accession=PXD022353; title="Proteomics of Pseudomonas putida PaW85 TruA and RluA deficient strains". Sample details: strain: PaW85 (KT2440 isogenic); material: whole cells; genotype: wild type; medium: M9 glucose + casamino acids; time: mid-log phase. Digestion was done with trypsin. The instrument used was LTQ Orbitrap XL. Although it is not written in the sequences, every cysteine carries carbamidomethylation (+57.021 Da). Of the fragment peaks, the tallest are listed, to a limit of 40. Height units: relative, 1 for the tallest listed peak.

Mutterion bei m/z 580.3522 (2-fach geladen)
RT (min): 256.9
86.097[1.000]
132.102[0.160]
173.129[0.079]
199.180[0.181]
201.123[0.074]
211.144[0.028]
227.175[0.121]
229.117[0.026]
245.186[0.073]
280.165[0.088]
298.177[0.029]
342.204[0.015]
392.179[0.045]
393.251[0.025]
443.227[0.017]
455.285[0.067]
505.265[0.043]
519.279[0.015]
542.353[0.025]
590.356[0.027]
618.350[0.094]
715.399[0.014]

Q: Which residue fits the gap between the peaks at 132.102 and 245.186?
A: They sit 113.084 apart, and that matches leucine or isoleucine (L/I) (residue mass 113.084).

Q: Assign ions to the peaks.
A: y1 = 132.10 | y2 = 245.19 | y5 = 542.35 | b2 = 227.18 | b4 = 455.29 | b5 = 618.35 | b6 = 715.40 | a2 = 199.18 | a5 = 590.36 | internal LS-CO = 173.13 | internal LS = 201.12 | internal PL = 211.14 | internal VE = 229.12 | internal PLS-H2O = 280.17 | internal PLS = 298.18 | internal IVE = 342.20 | internal VEY = 392.18 | internal IVEY = 505.27 | immonium L/I = 86.10

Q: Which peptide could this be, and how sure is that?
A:
  LIVEYPLSIL (very high, 99%)

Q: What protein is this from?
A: Basic-amino-acid specific porin OprD (oprD, Q88NK1), residues 412 to 421.

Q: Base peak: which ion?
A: m/z 86.097: immonium L/I, the immonium ion of leucine or isoleucine.

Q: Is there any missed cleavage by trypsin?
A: It has none.

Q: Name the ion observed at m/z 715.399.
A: The annotation at m/z 715.399 is b6, which stands for the first 6 residues (LIVEYP), charge 1+.